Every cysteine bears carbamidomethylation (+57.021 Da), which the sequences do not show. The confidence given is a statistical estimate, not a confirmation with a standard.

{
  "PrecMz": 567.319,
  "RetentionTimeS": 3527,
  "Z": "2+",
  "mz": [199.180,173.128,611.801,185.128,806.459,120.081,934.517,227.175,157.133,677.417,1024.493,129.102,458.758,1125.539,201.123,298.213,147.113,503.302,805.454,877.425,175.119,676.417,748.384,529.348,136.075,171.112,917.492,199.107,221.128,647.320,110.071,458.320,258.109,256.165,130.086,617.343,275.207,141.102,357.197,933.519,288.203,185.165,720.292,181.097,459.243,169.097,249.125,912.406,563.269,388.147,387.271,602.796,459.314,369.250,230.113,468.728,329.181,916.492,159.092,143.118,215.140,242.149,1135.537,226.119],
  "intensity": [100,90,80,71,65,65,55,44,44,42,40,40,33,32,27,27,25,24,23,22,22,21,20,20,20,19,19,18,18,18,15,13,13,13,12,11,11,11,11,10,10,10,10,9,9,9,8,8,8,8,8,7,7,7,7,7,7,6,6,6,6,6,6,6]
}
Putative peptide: SLQEFAAVLR 99%
Modified residues: none
Backbone bonds with an ion: 7 of 9
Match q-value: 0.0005
Source protein: Rho GTPase-activating protein 26 (Arhgap26, Q6ZQ82)
Residues: 86-95
Taxon: Mus musculus
Observed mass: 1132.623 Da
Residues whose order the peaks leave open: S1-L2
Peak annotations:
m/z 120.081: imm. F
m/z 173.128: a2
m/z 175.119: y1
m/z 201.123: b2
m/z 242.149: internal AAV
m/z 288.203: y2
m/z 329.181: b3
m/z 387.271: y3
m/z 529.348: y5
m/z 676.417: y6
m/z 805.454: y7
m/z 916.492: y8-NH3
m/z 933.519: y8

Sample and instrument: The study's record names Homo sapiens and Mus musculus. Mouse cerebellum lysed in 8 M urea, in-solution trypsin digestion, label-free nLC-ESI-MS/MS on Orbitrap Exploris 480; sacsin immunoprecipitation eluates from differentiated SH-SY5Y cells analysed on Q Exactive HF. The sample: strain: C57BL/6; material: cerebellum; genotype: wild type; extract: whole tissue lysate (8 M urea); method: Orbitrap Exploris 480. Cleavage enzyme: trypsin. Frag. method: HCD.